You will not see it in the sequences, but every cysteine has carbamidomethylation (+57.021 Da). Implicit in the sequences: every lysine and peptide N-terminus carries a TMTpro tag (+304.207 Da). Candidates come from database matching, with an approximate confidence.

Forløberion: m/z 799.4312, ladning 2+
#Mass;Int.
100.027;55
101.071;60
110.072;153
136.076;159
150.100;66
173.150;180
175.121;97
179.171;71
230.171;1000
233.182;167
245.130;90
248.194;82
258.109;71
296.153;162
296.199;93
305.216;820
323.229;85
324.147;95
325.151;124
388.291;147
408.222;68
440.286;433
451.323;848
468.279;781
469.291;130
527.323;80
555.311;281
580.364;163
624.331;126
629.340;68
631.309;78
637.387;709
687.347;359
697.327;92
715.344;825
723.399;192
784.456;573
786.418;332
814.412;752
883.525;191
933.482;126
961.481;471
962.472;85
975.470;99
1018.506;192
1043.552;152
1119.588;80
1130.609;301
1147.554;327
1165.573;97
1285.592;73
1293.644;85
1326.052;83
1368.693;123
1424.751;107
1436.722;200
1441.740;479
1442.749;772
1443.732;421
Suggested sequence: YSCVFGEK
How sure: almost certain
Molecular formula: C60[13C]14H114N12[15N]4O20S
Monoisotopic mass: 1596.8467 Da
Share of listed intensity explained: 57%
Cleavages seen: 7 of 7
Protein's organism: Mus musculus
Residues the ladder does not order: none
Annotated peaks: 136.076 (Imm-Y), 305.216 (tag ion), 440.286 (a(1)), 451.323 (y(1)), 468.279 (b(1)), 527.323 (a(2)), 555.311 (b(2)), 580.364 (y(2)), 637.387 (y(3)), 687.347 (a(3)), 697.327 (b(3)-H2O), 715.344 (b(3)), 784.456 (y(4)), 786.418 (a(4)), 814.412 (b(4)), 883.525 (y(5)), 933.482 (a(5)), 961.481 (b(5)), 1018.506 (b(6)), 1043.552 (y(6)), 1147.554 (b(7))

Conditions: The analysed material came from Mus musculus. Conditions of this sample: material: medial prefrontal cortex. Peptides were generated by digestion with trypsin. Recorded on Orbitrap Fusion Lumos.